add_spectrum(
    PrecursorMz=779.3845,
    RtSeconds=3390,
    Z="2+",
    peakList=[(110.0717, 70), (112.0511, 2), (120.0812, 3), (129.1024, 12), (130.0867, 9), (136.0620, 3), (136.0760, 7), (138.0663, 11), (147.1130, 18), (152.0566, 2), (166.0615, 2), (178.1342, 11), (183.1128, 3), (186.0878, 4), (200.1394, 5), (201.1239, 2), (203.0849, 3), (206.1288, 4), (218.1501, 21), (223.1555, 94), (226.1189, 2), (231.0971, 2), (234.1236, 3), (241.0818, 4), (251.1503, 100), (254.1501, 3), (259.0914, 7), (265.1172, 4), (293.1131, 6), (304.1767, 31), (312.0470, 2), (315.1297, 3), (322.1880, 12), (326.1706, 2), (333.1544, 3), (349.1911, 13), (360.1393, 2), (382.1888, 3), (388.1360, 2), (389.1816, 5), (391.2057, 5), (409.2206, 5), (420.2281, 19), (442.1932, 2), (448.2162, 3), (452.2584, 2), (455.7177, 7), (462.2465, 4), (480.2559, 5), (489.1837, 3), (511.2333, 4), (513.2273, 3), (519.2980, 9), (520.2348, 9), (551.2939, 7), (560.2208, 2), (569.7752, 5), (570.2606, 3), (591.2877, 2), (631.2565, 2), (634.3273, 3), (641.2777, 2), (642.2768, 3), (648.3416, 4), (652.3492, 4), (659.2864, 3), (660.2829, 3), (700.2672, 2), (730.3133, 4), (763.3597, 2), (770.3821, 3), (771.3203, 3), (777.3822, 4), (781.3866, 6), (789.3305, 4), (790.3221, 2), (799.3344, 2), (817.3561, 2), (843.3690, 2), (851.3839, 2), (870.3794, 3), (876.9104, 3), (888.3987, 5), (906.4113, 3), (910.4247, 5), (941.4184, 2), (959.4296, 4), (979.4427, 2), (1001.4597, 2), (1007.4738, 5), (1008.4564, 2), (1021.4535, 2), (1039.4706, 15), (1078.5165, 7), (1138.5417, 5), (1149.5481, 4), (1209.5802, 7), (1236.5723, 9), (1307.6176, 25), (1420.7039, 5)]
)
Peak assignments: {"147.1130": "y1 +K", "218.1501": "y2 +A", "349.1911": "y3 +M", "420.2281": "y4 +A", "519.2980": "y5 +V", "648.3416": "y6 +E", "777.3822": "y7 +E", "1007.4738": "y9 +TE", "1078.5165": "y10 +A", "1149.5481": "y11 +A", "1236.5723": "y12 +S", "1307.6176": "y13 +A", "1420.7039": "y14 +L", "251.1503": "b2 +HL", "322.1880": "b3 +A", "409.2206": "b4 +S", "480.2559": "b5 +A", "551.2939": "b6 +A", "652.3492": "b7 +T", "781.3866": "b8 +E", "910.4247": "b9 +E", "455.7177": "b9^2", "1039.4706": "b10 +E", "520.2348": "b10^2", "1138.5417": "b11 +V", "569.7752": "b11^2", "1209.5802": "b12 +A", "129.1024": "y1-18", "130.0867": "y1-17", "200.1394": "y2-18", "201.1239": "y2-17", "304.1767": "b3-18", "391.2057": "b4-18", "462.2465": "b5-18", "634.3273": "b7-18", "382.1888": "b8-18^2", "1021.4535": "b10-18", "511.2333": "b10-18^2", "223.1555": "a2", "770.3821": "precursor-18^2", "203.0849": "internal AM", "231.0971": "internal TE", "241.0818": "internal EE-18", "259.0914": "internal EE", "360.1393": "internal TEE", "388.1360": "internal EEE", "489.1837": "internal TEEE", "110.0717": "H immonium"}
Ranking:
#1 HLASAATEEEVAMAK | 99%
Monoisotopic mass: 1556.7505 Da; Error: +2.6 ppm; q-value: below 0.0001; Measured neutral mass: 1556.754 Da; Stretches of unproven order: none

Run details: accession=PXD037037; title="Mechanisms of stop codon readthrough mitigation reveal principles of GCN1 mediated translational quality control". The study's record names Caenorhabditis elegans and Homo sapiens. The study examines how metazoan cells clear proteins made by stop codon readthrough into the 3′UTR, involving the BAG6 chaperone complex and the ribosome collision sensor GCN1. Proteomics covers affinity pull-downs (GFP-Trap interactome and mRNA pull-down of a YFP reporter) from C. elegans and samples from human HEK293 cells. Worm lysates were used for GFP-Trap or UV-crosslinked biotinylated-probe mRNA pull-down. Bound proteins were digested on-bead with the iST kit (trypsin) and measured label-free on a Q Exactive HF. Proteolysis was carried out with trypsin. Peptides were fragmented with HCD and the spectra were recorded on Q Exactive HF.